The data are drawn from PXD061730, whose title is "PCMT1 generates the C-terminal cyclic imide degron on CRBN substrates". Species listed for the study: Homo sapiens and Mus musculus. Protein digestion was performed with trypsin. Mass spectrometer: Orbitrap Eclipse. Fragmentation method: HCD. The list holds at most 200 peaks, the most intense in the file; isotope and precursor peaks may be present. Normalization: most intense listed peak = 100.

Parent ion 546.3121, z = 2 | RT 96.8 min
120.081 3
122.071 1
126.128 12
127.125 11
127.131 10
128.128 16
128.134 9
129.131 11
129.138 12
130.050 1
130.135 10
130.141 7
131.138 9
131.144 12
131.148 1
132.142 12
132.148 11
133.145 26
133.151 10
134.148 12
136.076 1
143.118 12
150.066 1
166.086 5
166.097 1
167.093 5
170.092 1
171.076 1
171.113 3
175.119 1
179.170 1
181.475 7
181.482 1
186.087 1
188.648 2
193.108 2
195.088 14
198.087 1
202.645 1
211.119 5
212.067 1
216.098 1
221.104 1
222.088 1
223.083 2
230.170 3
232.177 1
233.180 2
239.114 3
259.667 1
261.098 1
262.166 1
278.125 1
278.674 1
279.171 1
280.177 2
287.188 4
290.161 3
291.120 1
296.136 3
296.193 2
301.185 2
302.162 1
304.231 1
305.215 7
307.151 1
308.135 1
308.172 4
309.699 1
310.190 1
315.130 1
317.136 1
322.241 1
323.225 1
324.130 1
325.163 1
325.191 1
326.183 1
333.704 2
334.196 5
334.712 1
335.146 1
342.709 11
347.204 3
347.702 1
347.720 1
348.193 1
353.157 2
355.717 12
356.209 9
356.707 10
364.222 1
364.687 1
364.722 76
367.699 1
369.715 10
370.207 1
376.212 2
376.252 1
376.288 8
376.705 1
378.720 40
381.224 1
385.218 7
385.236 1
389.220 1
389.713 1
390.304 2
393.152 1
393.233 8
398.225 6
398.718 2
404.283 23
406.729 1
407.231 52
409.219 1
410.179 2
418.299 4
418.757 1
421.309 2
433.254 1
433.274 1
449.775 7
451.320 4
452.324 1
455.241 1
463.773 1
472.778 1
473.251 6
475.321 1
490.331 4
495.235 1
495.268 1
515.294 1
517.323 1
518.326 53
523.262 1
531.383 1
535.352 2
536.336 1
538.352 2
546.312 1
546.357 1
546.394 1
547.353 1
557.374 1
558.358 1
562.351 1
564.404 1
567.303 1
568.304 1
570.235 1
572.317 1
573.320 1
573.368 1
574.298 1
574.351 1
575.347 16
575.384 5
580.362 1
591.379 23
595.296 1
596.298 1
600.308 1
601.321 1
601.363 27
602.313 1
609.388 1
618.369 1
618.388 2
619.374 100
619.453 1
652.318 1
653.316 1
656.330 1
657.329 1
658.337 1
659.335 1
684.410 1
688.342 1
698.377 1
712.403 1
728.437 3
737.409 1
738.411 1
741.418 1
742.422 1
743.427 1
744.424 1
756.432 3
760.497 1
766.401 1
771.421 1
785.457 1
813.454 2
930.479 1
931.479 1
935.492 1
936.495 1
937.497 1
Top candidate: [TMTpro]-VNTHGIF
How sure: 95%
Mods: a TMTpro tag on the N-terminus | Share of listed intensity explained: 67% | Backbone bonds with an ion: 6 of 6 | Measured neutral mass: 1090.610 Da | Termini: one end was not made by the enzyme
Fragment assignments: 166.09 y1; 279.17 y2; 473.25 y4; 574.30 y5; 688.34 y6; 404.28 b1; 518.33 b2; 619.37 b3; 756.43 b4; 378.72 b4^2; 813.45 b5; 407.23 b5^2; 463.77 b6^2; 455.24 y4-H2O; 601.36 b3-H2O; 369.72 b4-H2O^2; 370.21 b4-NH3^2; 398.23 b5-H2O^2; 398.72 b5-NH3^2; 376.29 a1; 490.33 a2; 591.38 a3; 728.44 a4; 785.46 a5; 546.31 prec^2; 143.12 int(GI-CO); 167.09 int(HG-CO); 171.11 int(GI); 195.09 int(HG); 198.09 int(NT-H2O); 211.12 int(TH-CO); 216.10 int(NT); 221.10 int(TH-H2O); 239.11 int(TH); 278.13 int(THG-H2O); 296.14 int(THG); 308.17 int(HGI); 335.15 int(NTH-H2O); 353.16 int(NTH); 409.22 int(THGI); 410.18 int(NTHG); 120.08 imm. F; 305.22 tag ion; 126.13 reporter ion; 127.13 reporter ion; 127.13 reporter ion; 128.13 reporter ion; 128.13 reporter ion; 129.13 reporter ion; 129.14 reporter ion; 130.14 reporter ion; 130.14 reporter ion; 131.14 reporter ion; 131.14 reporter ion; 131.15 reporter ion; 132.14 reporter ion; 132.15 reporter ion; 133.15 reporter ion; 133.15 reporter ion; 134.15 reporter ion